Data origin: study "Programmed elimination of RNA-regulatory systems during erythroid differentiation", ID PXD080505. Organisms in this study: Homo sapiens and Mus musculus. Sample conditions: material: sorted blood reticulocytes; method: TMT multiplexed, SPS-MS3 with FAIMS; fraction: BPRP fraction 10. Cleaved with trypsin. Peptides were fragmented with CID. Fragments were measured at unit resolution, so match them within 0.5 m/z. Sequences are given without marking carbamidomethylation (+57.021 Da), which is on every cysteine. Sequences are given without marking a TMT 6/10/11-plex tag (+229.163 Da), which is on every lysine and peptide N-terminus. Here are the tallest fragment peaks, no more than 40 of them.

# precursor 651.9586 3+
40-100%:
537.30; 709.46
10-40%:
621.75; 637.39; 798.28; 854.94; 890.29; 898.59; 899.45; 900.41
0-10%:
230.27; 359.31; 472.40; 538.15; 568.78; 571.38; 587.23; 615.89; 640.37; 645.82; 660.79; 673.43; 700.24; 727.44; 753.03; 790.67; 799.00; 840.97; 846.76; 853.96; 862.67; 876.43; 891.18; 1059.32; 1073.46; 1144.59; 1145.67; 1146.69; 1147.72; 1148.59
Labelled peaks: 537.30 = y4 | 568.78 = y9++ | 798.28 = y13++ | 359.31 = b1 | 472.40 = b2 | 571.38 = b3 | 709.46 = b10++ | 854.94 = b12++ | 890.29 = b13++ | 538.15 = y4 M+1
ID: ELVSCSNCTDYQAR plus a sodium ion in place of a proton (+21.982 Da), site not determined (possible, 40%)